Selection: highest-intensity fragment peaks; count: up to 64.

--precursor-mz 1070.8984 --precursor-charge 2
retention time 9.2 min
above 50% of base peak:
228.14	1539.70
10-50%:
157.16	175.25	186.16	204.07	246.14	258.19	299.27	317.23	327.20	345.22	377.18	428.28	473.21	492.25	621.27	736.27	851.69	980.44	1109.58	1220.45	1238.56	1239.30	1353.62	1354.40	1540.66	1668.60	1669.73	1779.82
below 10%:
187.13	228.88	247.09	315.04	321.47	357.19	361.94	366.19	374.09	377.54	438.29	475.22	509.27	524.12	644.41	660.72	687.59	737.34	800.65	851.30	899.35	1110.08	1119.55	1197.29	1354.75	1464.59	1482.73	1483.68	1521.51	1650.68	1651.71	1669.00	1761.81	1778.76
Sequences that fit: {"SSAVQEGEDEEEDDEDSDR": "almost certain, 99%"}
Formula: C80H121N23O46
Theoretical neutral mass: 2139.7836 Da
Precursor error: -0.6 ppm
Matched intensity: 71%
Bonds covered: 14 of 18
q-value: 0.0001
Residues whose order the peaks leave open: S1-A3, S17-R19
Fragment assignments:
157.16  b2-H2O or y1-H2O
175.25  y1 or b2
228.14  b3-H2O
246.14  b3
317.23  a4
327.20  b4-H2O
345.22  b4
377.18  y3
473.21  b5
475.22  y4-NH3
492.25  y4
621.27  y5
736.27  y6
737.34  y6 isotope
851.30  y7
980.44  y8
1109.58  y9
1220.45  y10-H2O
1238.56  y10
1353.62  y11
1464.59  y12-H2O
1482.73  y12
1483.68  y12 isotope
1521.51  y13-H2O
1539.70  y13
1540.66  y13 isotope
1650.68  y14-H2O
1651.71  y14-NH3
1668.60  y14
1778.76  y15-H2O

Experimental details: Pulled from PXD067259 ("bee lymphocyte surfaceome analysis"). Sample origin: Apis mellifera. Sample conditions: material: hemocytes; extract: cell-surface tryptic shaving peptides. The digest was prepared with trypsin. Run on Orbitrap Exploris 240, fragmented with HCD. Fragment masses are of low resolution, good to about 0.5 m/z.